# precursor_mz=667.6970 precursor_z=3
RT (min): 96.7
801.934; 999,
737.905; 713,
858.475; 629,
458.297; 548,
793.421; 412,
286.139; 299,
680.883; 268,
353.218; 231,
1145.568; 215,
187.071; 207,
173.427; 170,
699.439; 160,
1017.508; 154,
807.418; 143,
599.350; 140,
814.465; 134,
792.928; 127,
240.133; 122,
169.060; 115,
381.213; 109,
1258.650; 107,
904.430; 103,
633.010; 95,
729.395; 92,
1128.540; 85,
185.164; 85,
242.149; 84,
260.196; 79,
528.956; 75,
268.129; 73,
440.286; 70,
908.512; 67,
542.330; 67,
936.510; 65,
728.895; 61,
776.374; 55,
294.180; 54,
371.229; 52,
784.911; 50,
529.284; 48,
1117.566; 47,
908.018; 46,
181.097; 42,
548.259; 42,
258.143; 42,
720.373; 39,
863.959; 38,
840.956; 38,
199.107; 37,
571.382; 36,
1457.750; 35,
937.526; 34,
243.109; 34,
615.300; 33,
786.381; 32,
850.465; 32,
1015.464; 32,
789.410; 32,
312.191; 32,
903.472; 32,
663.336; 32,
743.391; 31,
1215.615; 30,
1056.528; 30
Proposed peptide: EGVIQNYNRIDGAIPTIK, firm
Monoisotopic mass: 2000.0691 Da | Precursor mass error: +0.0 ppm | Explained intensity: 72% | Bond coverage: 12 of 17 | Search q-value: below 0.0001
Peak annotations:
| m/z | ion |
|---|---|
| 169.060 | b_2-H2O |
| 181.097 | int. PT-H2O |
| 187.071 | b_2 |
| 199.107 | int. PT |
| 242.149 | int. IQ |
| 243.109 | int. QN |
| 258.143 | a_3 |
| 260.196 | y_2 |
| 268.129 | b_3-H2O |
| 286.139 | b_3 |
| 294.180 | int. IPT-H2O |
| 312.191 | int. IPT |
| 381.213 | b_4-H2O |
| 440.286 | y_4-H2O |
| 458.297 | y_4 |
| 542.330 | y_10(2+) |
| 548.259 | int. NYNR |
| 571.382 | y_5 |
| 599.350 | y_11(2+) |
| 680.883 | y_12(2+) |
| 699.439 | y_7 |
| 728.895 | y_13-H2O(2+) |
| 729.395 | y_13-NH3(2+) |
| 737.905 | y_13(2+) |
| 786.381 | b_7-H2O |
| 792.928 | y_14-H2O(2+) |
| 793.421 | y_14-NH3(2+) |
| 801.934 | y_14(2+) |
| 814.465 | y_8 |
| 858.475 | y_15(2+) |
| 908.018 | y_16(2+) |
| 908.512 | y_16(2+) M+1 |
| 1056.528 | b_9-H2O |

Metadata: Sample conditions: material: cell lysate; treatment: vehicle (DMSO); time: 4 h. Digestion was done with trypsin. The spectra were recorded on Orbitrap Fusion.